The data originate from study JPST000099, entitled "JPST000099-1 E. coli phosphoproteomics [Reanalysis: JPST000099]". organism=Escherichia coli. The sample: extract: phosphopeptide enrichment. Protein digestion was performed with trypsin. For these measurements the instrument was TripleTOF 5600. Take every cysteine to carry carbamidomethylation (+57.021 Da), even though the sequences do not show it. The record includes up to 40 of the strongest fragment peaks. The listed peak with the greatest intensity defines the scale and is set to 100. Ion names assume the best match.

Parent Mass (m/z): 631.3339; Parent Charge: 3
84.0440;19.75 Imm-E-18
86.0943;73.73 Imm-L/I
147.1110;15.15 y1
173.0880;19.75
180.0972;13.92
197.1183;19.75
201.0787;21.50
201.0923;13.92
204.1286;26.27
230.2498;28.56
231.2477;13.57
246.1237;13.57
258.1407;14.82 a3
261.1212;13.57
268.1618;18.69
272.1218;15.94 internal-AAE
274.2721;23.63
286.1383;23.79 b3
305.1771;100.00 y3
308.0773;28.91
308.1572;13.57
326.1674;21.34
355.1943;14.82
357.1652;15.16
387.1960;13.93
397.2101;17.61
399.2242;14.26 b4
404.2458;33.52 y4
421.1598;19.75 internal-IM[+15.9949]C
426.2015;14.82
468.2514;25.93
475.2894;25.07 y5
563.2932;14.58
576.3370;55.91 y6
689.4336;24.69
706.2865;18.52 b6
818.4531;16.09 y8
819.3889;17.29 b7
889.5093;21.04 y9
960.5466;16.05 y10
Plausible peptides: {"DGIIM[+15.9949]CLLAAEITAVTGK": "99%"}
Modified residues: oxidation on M5; Formula: C81H142N20O27S2; Calculated monoisotopic mass: 1890.9795 Da; Precursor error: +0.2 ppm; Bond coverage: 12 of 17; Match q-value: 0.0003; Residues whose order the peaks leave open: D1-I3, M5-C6, E11-I12, T16-G17